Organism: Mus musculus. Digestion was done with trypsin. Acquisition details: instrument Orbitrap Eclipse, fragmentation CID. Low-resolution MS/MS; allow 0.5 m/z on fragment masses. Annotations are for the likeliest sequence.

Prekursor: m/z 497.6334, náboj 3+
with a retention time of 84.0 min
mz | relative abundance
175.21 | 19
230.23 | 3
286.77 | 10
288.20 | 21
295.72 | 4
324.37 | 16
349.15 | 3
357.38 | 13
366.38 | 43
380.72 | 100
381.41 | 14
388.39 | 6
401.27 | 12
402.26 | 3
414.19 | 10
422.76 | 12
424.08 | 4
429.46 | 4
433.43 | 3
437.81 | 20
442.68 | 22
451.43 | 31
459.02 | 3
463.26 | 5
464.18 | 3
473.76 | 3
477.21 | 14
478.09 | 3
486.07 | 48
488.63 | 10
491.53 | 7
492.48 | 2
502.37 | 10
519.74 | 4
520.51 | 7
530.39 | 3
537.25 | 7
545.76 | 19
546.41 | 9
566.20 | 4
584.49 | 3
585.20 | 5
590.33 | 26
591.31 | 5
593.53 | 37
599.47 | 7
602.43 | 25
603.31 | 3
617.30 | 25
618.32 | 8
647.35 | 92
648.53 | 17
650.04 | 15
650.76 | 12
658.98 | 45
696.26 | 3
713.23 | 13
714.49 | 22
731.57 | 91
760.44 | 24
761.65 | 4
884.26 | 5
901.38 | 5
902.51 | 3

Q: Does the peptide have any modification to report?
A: Yes, it is modified: a TMTpro tag on the N-terminus.

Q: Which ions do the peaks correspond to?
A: 175.21 = y1, 288.20 = y2, 401.27 = y3, 502.37 = y4, 617.30 = y5, 366.38 = y6++, 422.76 = y7++, 901.38 = y8, 451.43 = y8++, 477.21 = b2, 590.33 = b3, 647.35 = b4, 760.44 = b5, 380.72 = b5++, 437.81 = b6++, 545.76 = b8++, 602.43 = b9++, 658.98 = b10++, 357.38 = y6-H2O++, 593.53 = b9-H2O++, 650.04 = b10-H2O++, 402.26 = y3 M+1, 478.09 = b2 M+1, 591.31 = b3 M+1, 618.32 = y5 M+1, 648.53 = b4 M+1, 902.51 = y8 M+1

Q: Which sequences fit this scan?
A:
1) (tmtpro)-ATLGINDTLIR (99%)

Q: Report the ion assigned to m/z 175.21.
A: m/z 175.21 represents y1, namely the last residue (R), charge 1+.

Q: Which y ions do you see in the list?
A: y1, y2, y3, y4, y5, y6, y7 and y8.

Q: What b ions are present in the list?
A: b2, b3, b4, b5, b6, b8, b9 and b10.